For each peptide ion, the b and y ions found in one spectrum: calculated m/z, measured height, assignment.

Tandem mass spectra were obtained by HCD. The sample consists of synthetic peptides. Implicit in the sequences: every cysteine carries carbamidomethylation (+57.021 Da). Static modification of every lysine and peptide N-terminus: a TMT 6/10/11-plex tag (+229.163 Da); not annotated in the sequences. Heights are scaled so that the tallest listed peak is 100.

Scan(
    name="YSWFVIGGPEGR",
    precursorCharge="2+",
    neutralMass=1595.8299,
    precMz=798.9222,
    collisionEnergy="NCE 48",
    mz=[175.119,232.140,361.183,393.234,458.236,480.266,515.257,572.279,666.345,685.363,784.431,813.413,912.482,931.500,1025.566,1082.587,1117.579,1204.611],
    intensity=[54,93,4,89,14,100,15,23,61,12,9,45,14,6,1,2,3,2],
    ann=["y1","y2","y3","b1","y4","b2","y5","y6","b3","y7","y8","b4","b5","y9","b6","b7","y10","y11"]
)

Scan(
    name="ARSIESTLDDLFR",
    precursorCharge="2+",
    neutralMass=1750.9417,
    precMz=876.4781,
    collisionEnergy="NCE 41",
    mz=[175.119,301.207,322.187,435.271,437.253,457.308,487.777,544.340,550.298,601.833,657.424,659.346,665.325,778.409,786.467,966.489,1087.631,1095.532,1202.658,1208.616,1295.648,1317.685],
    intensity=[92,14,13,100,3,10,5,6,65,24,3,77,3,5,12,11,3,4,20,4,7,22],
    ann=["y1","b1","y2","y3","b6²⁺","b2","b7²⁺","b3","y4","b9²⁺","b4","b10²⁺","y5","y6","b5","y8","b8","y9","b9","y10","y11","b10"]
)

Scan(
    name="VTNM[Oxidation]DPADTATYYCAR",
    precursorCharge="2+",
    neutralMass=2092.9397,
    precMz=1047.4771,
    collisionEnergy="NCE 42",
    mz=[175.119,246.156,329.239,406.187,430.286,544.329,569.250,691.365,702.298,732.313,806.392,833.361,904.398,1005.446,1089.508,1120.473,1191.510,1288.563,1403.590],
    intensity=[56,19,100,13,46,43,16,3,6,17,12,8,19,73,2,6,3,75,3],
    ann=["y1","y2","b1","y3","b2","b3","y4","b4","y12²⁺","y5","b5","y6","y7","y8","b8","y9","y10","y11","y12"]
)

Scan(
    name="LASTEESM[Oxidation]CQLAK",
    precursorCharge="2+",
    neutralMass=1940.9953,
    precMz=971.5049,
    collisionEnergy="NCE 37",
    mz=[343.254,376.276,414.291,447.313,501.323,560.397,602.371,688.456,731.414,848.486,860.456,947.488],
    intensity=[79,100,43,52,26,28,20,15,31,22,42,23],
    ann=["b1","y1","b2","y2","b3","y3","b4","y4","b5","y5","b6","b7"]
)

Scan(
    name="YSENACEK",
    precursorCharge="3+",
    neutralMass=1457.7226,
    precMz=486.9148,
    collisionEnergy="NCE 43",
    mz=[376.276,480.266,505.318,609.308,665.349,723.351,736.386,794.388],
    intensity=[100,58,81,50,46,23,10,7],
    ann=["y1","b2","y2","b3","y3","b4","y4","b5"]
)

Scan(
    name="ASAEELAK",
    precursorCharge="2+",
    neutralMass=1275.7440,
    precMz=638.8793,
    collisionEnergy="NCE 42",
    mz=[301.207,376.276,388.239,447.313,459.276,560.397,588.319,689.440,717.362,818.482,830.446,889.519,901.483,976.551],
    intensity=[52,81,40,51,23,32,67,17,100,17,49,9,19,20],
    ann=["b1","y1","b2","y2","b3","y3","b4","y4","b5","y5","b6","y6","b7","y7"]
)

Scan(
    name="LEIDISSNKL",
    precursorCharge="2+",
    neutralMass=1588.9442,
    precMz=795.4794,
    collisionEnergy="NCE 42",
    mz=[343.254,472.297,489.360,585.381,603.403,690.435,700.408,729.932,777.467,813.492,890.551,900.524,987.556,1005.578,1101.599,1118.662,1247.704],
    intensity=[48,86,17,15,13,16,100,4,32,17,19,10,5,13,5,9,6],
    ann=["b1","b2","y2","b3","y3","y4","b4","b9²⁺","y5","b5","y6","b6","b7","y7","b8","y8","y9"]
)

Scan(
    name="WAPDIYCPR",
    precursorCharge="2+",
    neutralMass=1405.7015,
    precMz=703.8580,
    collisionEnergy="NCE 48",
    mz=[175.119,272.172,416.250,432.202,487.287,595.266,699.366,708.350,812.450,823.377,920.429,991.467],
    intensity=[81,48,75,13,59,11,100,53,11,4,8,5],
    ann=["y1","y2","b1","y3","b2","y4","b4","y5","b5","y6","y7","y8"]
)

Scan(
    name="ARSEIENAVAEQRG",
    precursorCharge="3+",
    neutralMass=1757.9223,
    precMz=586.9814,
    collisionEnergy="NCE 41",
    mz=[229.158,232.140,272.674,301.207,337.195,360.199,393.737,457.308,458.258,489.242,515.280,550.799,560.279,600.333,635.851,659.347,673.383,700.373,730.384,786.467,844.427,973.470,1029.553,1086.554,1100.590],
    intensity=[11,8,7,6,48,80,6,5,47,16,100,89,76,41,25,44,14,14,31,5,30,13,7,8,9],
    ann=["b2²⁺","y2","b3²⁺","b1","b4²⁺","y3","b5²⁺","b2","b6²⁺","y4","b7²⁺","b8²⁺","y5","b9²⁺","b10²⁺","y6","b4","b11²⁺","y7","b5","y8","y9","b7","y10","b8"]
)

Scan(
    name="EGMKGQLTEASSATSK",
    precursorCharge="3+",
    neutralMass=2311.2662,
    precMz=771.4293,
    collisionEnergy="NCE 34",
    mz=[359.213,376.276,463.308,545.310,564.355,601.852,635.393,652.376,716.897,722.425,752.416,795.932,809.457,839.448,874.966,880.494,925.490,1009.536,1110.584],
    intensity=[29,57,43,57,57,43,43,43,100,57,71,29,57,14,14,43,14,14,14],
    ann=["b1","y1","y2","b6²⁺","y3","b7²⁺","y4","b8²⁺","b9²⁺","y5","b10²⁺","b11²⁺","y6","b12²⁺","b13²⁺","y7","b14²⁺","y8","y9"]
)

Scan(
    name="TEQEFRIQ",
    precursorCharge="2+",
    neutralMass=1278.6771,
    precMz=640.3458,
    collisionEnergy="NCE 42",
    mz=[147.076,260.160,331.218,416.262,460.260,510.769,563.330,567.311,588.319,692.373,717.362,820.431,864.430,949.474],
    intensity=[51,25,39,13,66,51,62,6,70,12,100,24,34,18],
    ann=["y1","y2","b1","y3","b2","b6²⁺","y4","b7²⁺","b3","y5","b4","y6","b5","y7"]
)

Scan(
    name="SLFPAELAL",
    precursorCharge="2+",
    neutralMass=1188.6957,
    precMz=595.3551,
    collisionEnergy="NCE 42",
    mz=[132.102,203.139,317.202,430.286,577.355,674.407,745.445,874.487,987.571],
    intensity=[10,10,11,40,100,3,37,49,1],
    ann=["y1","y2","b1","b2","b3","b4","b5","b6","b7"]
)

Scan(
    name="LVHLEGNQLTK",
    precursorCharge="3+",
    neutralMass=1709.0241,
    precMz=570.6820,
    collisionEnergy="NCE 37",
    mz=[239.165,290.194,343.254,346.736,376.276,411.258,439.768,442.323,477.323,496.790,560.819,579.382,590.407,617.361,692.466,718.466,821.508,832.509,878.530,889.530,992.573,1018.573],
    intensity=[2,69,15,19,36,36,22,61,100,36,25,78,47,2,13,10,8,4,3,12,6,5],
    ann=["y2²⁺","b3²⁺","b1","b4²⁺","y1","b5²⁺","b6²⁺","b2","y2","b7²⁺","b8²⁺","b3","y3","b9²⁺","b4","y4","b5","y5","b6","y6","b7","y7"]
)